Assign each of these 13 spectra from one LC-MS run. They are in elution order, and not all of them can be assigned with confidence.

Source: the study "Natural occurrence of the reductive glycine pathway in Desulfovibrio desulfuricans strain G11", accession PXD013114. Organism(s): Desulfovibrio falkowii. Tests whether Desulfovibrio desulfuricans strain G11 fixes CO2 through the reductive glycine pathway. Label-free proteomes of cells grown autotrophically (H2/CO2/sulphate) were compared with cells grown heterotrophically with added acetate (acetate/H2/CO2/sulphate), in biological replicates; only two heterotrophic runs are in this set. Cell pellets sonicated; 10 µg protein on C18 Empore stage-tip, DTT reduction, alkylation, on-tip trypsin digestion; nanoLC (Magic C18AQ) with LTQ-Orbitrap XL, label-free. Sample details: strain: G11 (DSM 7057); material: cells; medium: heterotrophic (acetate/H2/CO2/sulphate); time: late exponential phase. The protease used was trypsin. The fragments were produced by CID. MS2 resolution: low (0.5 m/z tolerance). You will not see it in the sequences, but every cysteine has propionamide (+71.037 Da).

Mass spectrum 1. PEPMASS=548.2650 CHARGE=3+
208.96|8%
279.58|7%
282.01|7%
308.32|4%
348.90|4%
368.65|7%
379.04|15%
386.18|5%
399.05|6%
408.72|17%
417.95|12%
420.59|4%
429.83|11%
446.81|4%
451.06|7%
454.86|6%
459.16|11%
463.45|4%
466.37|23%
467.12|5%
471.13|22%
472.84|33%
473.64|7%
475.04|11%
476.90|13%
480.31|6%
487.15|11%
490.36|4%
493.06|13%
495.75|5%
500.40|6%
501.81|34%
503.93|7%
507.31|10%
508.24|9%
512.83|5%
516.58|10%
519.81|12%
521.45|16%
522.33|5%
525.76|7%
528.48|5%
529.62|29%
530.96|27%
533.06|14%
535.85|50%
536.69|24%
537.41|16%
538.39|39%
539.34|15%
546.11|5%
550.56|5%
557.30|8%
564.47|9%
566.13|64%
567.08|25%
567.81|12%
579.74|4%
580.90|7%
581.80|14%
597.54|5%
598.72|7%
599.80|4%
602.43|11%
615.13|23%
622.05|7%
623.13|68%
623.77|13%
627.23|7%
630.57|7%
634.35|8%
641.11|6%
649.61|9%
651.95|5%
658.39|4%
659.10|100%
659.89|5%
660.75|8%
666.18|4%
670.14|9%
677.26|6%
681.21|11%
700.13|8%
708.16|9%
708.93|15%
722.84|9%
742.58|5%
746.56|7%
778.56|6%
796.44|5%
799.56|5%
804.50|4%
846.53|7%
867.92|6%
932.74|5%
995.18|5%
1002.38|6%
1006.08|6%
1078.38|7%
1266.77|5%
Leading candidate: EPVANEADNGVKNER via the M+1 peak
Assignment confidence: 65%
Close rivals: EPVAN(deam)EADNGVKNER - 30%
Protein: Peptidyl-prolyl cis-trans isomerase (Defa_26560, A0ABQ0EBI6); Protein's organism: Desulfovibrio falkowii
Interpreted peaks (top candidate): 408.72: y7^2+; 466.37: y8^2+ +D; 1002.38: y9 +A; 501.81: y9^2+; 566.13: y10^2+ +E; 623.13: y11^2+ +N; 659.10: y12^2+ +A; 708.16: y13^2+ +V; 472.84: y13^3+; 471.13: b9^2+; 670.14: b13^2+

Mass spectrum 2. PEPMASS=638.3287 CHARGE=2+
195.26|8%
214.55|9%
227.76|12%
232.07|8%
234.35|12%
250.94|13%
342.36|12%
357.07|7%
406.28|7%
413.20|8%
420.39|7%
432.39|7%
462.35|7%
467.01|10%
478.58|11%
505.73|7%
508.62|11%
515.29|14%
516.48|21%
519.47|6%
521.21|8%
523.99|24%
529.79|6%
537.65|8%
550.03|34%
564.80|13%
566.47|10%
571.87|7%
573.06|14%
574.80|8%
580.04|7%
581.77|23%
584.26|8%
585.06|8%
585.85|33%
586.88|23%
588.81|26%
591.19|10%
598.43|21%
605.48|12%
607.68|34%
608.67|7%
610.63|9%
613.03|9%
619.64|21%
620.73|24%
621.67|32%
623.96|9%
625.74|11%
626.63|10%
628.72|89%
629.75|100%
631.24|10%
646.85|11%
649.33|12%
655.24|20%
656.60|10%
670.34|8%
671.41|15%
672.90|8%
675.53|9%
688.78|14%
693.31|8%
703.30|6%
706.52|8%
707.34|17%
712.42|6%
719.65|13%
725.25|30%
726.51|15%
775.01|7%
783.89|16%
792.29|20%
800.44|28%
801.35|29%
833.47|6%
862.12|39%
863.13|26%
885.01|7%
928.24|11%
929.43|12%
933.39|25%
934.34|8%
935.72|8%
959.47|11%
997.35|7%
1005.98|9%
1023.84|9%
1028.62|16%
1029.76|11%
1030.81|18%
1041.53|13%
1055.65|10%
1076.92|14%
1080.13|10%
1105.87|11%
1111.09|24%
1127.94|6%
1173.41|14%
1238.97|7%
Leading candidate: NLNAHYSQLSK via the M+1 peak
Assignment confidence: 99%
Close rivals: none
Molecular formula: C55H87N17O18; Intensity explained: 27%; Protein: Flagellin (Defa_13860, A0ABQ0E804); Protein's organism: Desulfovibrio falkowii; Stretches of unproven order: N1-N3, Y6-S7, S10-K11
Interpreted peaks: 725.25: y6; 862.12: y7 +H; 933.39: y8 +A; 413.20: b4; 550.03: b5 +H; 800.44: b7 +YS; 928.24: b8 +Q; 1041.53: b9 +L; 628.72: p-H2O^2+; 629.75: p-NH3^2+; 863.13: y7 M+1; 934.34: y8 M+1

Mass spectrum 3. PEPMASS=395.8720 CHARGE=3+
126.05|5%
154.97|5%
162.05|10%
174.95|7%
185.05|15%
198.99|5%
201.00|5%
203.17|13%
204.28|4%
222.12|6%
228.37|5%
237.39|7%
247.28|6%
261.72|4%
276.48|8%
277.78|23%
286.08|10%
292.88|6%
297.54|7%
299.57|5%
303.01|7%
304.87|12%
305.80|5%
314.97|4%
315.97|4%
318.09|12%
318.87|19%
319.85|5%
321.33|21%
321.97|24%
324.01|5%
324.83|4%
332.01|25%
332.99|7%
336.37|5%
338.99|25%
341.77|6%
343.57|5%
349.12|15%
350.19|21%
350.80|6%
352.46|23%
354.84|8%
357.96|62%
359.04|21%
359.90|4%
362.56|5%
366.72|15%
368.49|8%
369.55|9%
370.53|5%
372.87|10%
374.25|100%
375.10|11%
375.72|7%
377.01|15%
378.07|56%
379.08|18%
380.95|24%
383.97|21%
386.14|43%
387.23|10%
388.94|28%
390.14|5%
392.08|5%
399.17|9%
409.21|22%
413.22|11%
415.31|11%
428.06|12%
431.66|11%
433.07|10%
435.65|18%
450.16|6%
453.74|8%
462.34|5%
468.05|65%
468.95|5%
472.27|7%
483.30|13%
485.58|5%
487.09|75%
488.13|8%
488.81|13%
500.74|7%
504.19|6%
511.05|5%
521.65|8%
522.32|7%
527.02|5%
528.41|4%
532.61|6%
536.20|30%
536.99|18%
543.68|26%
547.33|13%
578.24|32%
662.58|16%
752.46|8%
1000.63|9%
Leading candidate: LHM(ox)QHISFR via the M+1 peak
Assignment confidence: 95%
Close rivals: none
Molecular formula: C52H81N17O13S; Intensity explained: 15%; Protein: Adenylyl-sulfate reductase subunit alpha (aprA, A0ABQ0E4A1); Protein's organism: Desulfovibrio falkowii; Stretches of unproven order: M3-H5, S7-R9
Interpreted peaks: 409.21: y3 +SFR; 522.32: y4 +I; 261.72: y4^2+; 468.05: y7^2+ +M(ox)QH; 536.20: y8^2+ +H; 357.96: y8^3+; 388.94: b6^2+

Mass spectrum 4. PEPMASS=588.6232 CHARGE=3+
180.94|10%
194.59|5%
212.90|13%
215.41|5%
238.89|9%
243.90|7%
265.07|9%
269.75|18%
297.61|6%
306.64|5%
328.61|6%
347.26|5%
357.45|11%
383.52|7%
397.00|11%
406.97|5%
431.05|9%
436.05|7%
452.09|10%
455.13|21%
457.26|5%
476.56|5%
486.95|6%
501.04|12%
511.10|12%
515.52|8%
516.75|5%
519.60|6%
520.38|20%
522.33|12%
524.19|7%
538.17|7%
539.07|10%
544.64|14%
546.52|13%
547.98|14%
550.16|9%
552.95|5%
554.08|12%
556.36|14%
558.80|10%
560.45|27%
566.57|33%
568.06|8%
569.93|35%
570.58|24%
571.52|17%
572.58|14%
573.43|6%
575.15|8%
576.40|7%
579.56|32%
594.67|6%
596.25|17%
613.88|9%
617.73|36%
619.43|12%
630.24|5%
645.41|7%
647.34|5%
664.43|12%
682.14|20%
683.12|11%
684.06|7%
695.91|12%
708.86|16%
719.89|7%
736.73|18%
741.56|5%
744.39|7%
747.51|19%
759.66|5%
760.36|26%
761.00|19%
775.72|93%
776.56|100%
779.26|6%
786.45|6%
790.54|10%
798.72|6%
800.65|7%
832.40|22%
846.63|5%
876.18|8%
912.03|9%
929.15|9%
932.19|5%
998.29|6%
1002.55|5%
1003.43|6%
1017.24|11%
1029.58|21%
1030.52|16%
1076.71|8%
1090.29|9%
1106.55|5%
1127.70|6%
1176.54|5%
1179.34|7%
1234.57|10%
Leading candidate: VLGMQGACADGDSLKAR via the M+1 peak
Assignment confidence: 98%
Close rivals: none
Molecular formula: C71H123N23O25S2; Intensity explained: 21%; Protein: FAD-dependent oxidoreductase (Defa_00990, A0ABQ0E4K8); Protein's organism: Desulfovibrio falkowii; Stretches of unproven order: G6-A7, C8-A9, D10-R17
Interpreted peaks: 1106.55: y10; 554.08: y10^2+; 1234.57: y12 +GA; 617.73: y12^2+; 682.14: y13^2+ +Q; 455.13: y13^3+; 747.51: y14^2+ +M; 775.72: y15^2+ +G; 832.40: y16^2+ +L; 452.09: b9^2+; 556.36: y5-H2O

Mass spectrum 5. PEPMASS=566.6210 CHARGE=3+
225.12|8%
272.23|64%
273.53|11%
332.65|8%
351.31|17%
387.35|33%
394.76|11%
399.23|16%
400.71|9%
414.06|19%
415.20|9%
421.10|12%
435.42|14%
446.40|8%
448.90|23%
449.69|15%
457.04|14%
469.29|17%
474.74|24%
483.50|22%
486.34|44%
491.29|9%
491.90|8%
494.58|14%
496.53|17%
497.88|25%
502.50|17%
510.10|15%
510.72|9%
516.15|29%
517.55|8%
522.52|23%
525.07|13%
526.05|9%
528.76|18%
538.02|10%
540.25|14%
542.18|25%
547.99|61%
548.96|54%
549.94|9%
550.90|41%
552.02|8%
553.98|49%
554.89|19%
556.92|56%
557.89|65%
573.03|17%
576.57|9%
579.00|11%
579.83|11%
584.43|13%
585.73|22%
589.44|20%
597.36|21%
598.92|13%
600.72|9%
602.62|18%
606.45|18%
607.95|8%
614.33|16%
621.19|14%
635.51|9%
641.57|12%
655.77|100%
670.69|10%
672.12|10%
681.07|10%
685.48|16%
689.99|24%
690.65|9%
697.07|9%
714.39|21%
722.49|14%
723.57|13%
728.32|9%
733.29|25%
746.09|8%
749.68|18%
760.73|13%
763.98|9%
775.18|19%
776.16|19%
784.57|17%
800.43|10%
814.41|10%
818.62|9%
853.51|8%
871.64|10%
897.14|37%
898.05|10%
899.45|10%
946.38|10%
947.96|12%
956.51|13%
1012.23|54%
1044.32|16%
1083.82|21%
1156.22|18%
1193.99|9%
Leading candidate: VAVSSEGPGLDAQVDPR via the M+1 peak
Assignment confidence: 99%
Close rivals: none
Molecular formula: C71H117N21O27; Intensity explained: 22%; Protein: NifB/NifX family molybdenum-iron cluster-binding protein (Defa_03290, A0ABQ0E5B5); Protein's organism: Desulfovibrio falkowii; Stretches of unproven order: V1-A2, S4-G9, P16-R17
Interpreted peaks: 272.23: y2 +PR; 387.35: y3 +D; 486.34: y4 +V; 614.33: y5 +Q; 685.48: y6 +A; 800.43: y7 +D; 714.39: y14^2+; 763.98: y15^2+ +V; 784.57: b9; 606.45: b13^2+; 655.77: b14^2+ +V; 553.98: y11-H2O^2+; 597.36: y5-NH3 or b13-H2O^2+

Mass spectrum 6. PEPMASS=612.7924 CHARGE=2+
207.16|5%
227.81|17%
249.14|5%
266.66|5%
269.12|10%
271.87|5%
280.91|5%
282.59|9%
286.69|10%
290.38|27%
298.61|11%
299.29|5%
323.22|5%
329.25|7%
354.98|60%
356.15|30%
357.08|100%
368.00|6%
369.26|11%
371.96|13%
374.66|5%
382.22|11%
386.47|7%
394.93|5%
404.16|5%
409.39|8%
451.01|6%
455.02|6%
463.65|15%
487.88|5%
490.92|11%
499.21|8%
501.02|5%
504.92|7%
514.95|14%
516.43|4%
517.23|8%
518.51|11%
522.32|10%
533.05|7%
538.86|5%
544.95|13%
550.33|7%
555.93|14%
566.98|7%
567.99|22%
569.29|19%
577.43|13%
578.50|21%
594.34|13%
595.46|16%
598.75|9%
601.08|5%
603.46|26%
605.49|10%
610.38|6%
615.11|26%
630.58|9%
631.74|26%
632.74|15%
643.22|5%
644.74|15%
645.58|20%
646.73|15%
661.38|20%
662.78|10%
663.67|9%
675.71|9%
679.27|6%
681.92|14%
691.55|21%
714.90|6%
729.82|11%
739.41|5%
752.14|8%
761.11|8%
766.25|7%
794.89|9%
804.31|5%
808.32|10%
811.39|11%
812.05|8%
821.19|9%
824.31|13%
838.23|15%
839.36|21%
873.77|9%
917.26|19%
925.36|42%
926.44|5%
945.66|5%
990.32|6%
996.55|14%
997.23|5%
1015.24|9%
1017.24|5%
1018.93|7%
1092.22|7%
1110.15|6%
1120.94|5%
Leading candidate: LNASFNCIDR via the M+1 peak
Assignment confidence: 98%
Close rivals: none
Molecular formula: C51H82N16O17S; Intensity explained: 13%; Protein: Acetate--CoA ligase (acs, A0ABQ0E5F7); Protein's organism: Desulfovibrio falkowii; Stretches of unproven order: F5-N6, I8-R10
Interpreted peaks: 577.43: y4; 838.23: y6 +FN; 925.36: y7 +S; 996.55: y8 +A; 555.93: y9^2+ +N; 299.29: b3 +LNA; 821.19: b7; 368.00: b4-H2O; 369.26: b4-NH3; 804.31: b7-NH3; 603.46: p-H2O^2+; 926.44: y7 M+1

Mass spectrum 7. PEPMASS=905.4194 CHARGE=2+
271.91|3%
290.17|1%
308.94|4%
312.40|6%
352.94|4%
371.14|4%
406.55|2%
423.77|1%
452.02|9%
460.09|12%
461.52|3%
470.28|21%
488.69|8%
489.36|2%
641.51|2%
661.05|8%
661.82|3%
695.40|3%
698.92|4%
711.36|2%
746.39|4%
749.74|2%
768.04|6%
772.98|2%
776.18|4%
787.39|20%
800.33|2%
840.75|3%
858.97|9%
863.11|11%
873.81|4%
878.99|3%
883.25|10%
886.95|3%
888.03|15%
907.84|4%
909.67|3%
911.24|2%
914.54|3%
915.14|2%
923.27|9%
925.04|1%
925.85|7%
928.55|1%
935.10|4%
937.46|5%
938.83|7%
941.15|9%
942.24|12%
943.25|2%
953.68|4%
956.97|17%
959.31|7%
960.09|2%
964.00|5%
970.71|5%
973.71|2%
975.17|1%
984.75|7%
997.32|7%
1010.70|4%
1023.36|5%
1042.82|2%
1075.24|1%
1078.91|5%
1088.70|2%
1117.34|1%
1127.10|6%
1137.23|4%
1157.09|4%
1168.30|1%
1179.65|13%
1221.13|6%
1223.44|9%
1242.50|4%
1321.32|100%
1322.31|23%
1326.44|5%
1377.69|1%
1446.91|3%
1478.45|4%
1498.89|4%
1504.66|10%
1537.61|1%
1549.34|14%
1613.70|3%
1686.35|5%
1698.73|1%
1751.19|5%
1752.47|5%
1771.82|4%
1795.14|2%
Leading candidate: no confident match

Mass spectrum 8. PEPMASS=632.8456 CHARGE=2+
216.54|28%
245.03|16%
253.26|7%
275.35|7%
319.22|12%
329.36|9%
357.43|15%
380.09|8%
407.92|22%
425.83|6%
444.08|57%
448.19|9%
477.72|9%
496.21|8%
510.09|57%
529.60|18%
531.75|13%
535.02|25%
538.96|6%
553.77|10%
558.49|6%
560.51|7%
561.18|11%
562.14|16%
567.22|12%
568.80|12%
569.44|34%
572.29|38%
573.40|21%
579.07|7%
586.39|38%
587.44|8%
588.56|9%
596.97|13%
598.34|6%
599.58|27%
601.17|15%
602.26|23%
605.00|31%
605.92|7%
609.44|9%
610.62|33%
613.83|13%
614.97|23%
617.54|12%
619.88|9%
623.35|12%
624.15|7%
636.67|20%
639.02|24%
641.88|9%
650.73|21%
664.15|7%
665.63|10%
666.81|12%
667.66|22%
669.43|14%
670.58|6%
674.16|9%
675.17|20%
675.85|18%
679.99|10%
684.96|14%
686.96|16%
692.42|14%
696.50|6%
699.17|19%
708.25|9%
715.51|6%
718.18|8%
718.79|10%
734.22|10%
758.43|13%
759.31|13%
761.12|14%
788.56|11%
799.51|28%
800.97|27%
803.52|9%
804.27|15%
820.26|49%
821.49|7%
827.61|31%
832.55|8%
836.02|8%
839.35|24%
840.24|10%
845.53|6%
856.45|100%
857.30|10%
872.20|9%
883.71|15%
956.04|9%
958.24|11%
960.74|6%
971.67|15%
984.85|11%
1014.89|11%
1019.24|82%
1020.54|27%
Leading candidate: MLYGNLQSPLK via the M+1 peak
Assignment confidence: 99%
Close rivals: none
Molecular formula: C57H94N14O16S; Intensity explained: 32%; Protein: Thiosulfate reductase (Defa_06500, A0ABQ0E607); Protein's organism: Desulfovibrio falkowii; Stretches of unproven order: M1-L2, S8-K11
Interpreted peaks: 444.08: y4; 572.29: y5 +Q; 799.51: y7 +NL; 856.45: y8 +G; 1019.24: y9 +Y; 510.09: y9^2+; 245.03: b2 +ML; 407.92: b3 +Y; 579.07: b5 +GN; 820.26: b7 +LQ; 561.18: b5-H2O; 562.14: b5-NH3; 674.16: b6-H2O; 675.17: b6-NH3; 380.09: a3; 664.15: a6; 623.35: p-H2O^2+; 857.30: y8 M+1

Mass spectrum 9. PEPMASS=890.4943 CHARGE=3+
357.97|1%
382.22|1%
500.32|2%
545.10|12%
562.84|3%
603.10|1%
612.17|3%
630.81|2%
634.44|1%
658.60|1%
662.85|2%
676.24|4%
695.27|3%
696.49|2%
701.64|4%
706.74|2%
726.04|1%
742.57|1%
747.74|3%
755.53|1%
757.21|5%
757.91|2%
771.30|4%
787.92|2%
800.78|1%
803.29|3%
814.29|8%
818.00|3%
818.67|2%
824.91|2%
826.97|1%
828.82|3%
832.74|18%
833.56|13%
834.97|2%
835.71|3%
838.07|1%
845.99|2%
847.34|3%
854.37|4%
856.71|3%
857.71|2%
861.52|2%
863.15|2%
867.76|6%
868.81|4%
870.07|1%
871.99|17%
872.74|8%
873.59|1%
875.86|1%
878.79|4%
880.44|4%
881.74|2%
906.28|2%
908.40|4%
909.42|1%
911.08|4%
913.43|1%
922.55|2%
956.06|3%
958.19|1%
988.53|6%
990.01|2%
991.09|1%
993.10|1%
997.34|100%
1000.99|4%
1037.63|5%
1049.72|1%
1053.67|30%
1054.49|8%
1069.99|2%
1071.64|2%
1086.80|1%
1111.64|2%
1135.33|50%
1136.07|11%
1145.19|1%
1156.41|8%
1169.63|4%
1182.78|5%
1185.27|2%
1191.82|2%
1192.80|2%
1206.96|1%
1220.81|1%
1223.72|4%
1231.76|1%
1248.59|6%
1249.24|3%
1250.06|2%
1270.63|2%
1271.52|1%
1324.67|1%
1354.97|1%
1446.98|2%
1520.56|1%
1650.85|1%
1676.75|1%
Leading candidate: TAGGLYIPDTAKEKPSKGQVVAVGPGK via the M+1 peak
Assignment confidence: 90%
Close rivals: none
Molecular formula: C119H198N32O37; Intensity explained: 48%; Protein: Co-chaperonin GroES (groES, A0ABQ0E6B4); Protein's organism: Desulfovibrio falkowii; Stretches of unproven order: G4-L5, P8-K14, P15-G18, Q19-V23, G24-K27
Interpreted peaks: 854.37: y9; 1223.72: y13; 997.34: y20^2+; 1053.67: y21^2+ +I; 1135.33: y22^2+ +Y; 757.21: y22^3+; 814.29: y24^3+ +GL; 1248.59: y25^2+ +G; 856.71: y26^3+ +A; 1156.41: b23^2+; 1182.78: y23-H2O^2+; 545.10: b6-H2O

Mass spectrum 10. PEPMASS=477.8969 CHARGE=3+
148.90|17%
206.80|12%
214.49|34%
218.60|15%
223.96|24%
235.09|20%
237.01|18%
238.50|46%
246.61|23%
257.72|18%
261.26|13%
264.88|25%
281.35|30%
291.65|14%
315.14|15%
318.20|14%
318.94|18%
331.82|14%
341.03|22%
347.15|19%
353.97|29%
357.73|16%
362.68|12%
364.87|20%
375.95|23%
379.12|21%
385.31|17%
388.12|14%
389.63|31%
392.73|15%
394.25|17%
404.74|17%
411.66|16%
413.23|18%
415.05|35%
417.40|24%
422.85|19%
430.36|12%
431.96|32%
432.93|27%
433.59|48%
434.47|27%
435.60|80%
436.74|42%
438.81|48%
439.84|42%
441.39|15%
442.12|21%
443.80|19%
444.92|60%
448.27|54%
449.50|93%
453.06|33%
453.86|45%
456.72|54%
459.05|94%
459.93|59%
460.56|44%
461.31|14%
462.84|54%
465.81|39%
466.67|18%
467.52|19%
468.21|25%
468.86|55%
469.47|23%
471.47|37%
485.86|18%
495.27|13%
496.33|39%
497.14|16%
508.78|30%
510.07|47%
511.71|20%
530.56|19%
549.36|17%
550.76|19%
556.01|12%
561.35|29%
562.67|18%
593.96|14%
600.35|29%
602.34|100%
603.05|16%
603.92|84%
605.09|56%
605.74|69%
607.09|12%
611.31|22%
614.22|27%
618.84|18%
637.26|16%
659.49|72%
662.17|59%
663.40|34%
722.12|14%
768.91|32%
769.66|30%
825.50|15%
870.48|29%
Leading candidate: GGLSHWMTIEDGK via the M+1 peak
Assignment confidence: 98%
Close rivals: none
Molecular formula: C62H95N17O20S; Intensity explained: 14%; Protein: Nickel-dependent hydrogenase large subunit (Defa_13760, A0ABQ0E852); Protein's organism: Desulfovibrio falkowii; Stretches of unproven order: G1-L3, H5-M7, E10-D11, G12-K13
Interpreted peaks: 448.27: y4; 561.35: y5 +I; 662.17: y6 +T; 331.82: y6^2+; 602.34: y10^2+; 315.14: b4; 385.31: b7^2+ +HWM; 870.48: b8 +T; 435.60: b8^2+; 614.22: b11^2+ +IED

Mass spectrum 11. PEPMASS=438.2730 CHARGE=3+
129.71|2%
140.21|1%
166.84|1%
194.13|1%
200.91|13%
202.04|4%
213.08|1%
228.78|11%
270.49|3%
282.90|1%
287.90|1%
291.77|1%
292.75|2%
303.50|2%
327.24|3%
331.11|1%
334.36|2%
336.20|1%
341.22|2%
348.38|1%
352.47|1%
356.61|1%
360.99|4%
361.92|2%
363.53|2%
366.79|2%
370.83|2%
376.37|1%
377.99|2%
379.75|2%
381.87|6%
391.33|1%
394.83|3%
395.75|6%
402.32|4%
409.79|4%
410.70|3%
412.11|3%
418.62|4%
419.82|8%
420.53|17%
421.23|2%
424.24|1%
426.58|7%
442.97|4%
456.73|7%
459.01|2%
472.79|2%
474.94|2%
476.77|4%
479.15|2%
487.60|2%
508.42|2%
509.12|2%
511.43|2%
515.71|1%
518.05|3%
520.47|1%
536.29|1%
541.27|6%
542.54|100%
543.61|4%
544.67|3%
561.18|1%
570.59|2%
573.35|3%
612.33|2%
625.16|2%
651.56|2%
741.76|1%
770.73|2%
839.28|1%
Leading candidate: DIMLVAKPLLAK via the M+1 peak
Assignment confidence: 90%
Close rivals: none
Molecular formula: C61H110N14O15S; Intensity explained: 45%; Protein: MetQ/NlpA family ABC transporter substrate-binding protein (Defa_07750, A0ABQ0E6L2); Protein's organism: Desulfovibrio falkowii; Stretches of unproven order: D1-I2, V5-K7, P8-K12
Interpreted peaks: 541.27: y5; 420.53: y8^2+ +VAK; 476.77: y9^2+ +L; 542.54: y10^2+ +M; 200.91: a2 or y2-NH3

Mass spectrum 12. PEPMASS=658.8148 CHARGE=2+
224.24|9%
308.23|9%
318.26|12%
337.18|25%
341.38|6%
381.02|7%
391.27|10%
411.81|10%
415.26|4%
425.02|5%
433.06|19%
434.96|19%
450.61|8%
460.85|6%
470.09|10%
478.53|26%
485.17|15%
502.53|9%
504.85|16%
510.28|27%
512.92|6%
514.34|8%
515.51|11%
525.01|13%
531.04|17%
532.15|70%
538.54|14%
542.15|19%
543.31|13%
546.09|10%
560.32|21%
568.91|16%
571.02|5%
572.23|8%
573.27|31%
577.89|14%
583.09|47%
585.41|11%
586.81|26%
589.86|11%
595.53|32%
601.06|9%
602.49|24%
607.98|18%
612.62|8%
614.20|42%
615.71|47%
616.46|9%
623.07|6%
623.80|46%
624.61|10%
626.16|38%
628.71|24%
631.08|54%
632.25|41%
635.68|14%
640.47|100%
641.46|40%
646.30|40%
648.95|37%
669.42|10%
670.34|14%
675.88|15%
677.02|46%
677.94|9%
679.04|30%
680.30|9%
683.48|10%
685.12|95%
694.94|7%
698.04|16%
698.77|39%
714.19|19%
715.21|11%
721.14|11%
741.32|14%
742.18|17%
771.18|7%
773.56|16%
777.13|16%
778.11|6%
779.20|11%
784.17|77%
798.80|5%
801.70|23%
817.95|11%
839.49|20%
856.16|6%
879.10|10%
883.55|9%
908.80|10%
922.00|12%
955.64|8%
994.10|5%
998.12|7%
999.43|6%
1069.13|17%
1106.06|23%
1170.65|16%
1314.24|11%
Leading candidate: AVM(ox)DVVFEDFK via the M+1 peak
Assignment confidence: 99%
Close rivals: none
Molecular formula: C60H90N12O19S; Intensity explained: 20%; Protein: Dissimilatory-type sulfite reductase subunit beta (dsrB_1, A0ABQ0E8Y1); Protein's organism: Desulfovibrio falkowii; Stretches of unproven order: A1-V2, F7-K11
Interpreted peaks: 685.12: y5; 784.17: y6 +V; 998.12: y8 +DV; 573.27: y9^2+ +M(ox); 433.06: b4; 532.15: b5 +V; 631.08: b6 +V; 648.95: p-H2O^2+

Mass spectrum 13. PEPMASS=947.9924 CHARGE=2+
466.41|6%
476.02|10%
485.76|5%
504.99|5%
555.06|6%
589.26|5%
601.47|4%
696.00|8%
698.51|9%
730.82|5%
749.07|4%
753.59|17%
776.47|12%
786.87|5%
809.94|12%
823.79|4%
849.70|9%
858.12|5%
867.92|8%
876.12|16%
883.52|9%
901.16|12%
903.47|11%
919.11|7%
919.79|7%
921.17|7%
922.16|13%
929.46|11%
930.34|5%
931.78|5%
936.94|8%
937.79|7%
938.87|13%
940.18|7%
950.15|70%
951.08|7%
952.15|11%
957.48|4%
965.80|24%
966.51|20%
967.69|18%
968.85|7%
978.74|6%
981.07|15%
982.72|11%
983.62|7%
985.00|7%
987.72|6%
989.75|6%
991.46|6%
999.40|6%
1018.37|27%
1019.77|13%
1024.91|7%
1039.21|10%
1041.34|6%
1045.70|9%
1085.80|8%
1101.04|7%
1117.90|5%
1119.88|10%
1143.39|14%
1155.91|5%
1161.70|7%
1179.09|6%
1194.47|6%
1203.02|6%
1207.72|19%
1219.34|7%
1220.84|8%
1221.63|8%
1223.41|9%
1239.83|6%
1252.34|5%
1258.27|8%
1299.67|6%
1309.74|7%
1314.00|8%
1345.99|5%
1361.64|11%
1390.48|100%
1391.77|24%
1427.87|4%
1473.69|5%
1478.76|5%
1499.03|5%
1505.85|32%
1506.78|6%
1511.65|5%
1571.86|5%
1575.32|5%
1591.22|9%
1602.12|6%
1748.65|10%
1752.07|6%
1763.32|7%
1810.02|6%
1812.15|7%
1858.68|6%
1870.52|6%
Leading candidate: GAFLDPFQAPVAVDFATK via the M+1 peak
Assignment confidence: 99%
Close rivals: none
Molecular formula: C90H132N20O25; Intensity explained: 27%; Protein: ABC transporter substrate-binding protein (Defa_00720, A0ABQ0E4B5); Protein's organism: Desulfovibrio falkowii; Stretches of unproven order: G1-A2, P6-Q8, A9-V11, A12-K18
Interpreted peaks: 1018.37: y10; 1390.48: y13 +PFQ; 1505.85: y14 +D; 753.59: y14^2+; 809.94: y15^2+ +L; 883.52: y16^2+ +F; 876.12: b8; 1143.39: b11 +APV; 1748.65: y16-NH3; 858.12: b8-H2O; 476.02: a5; 929.46: b9-H2O or y9-H2O; 1506.78: y14 M+1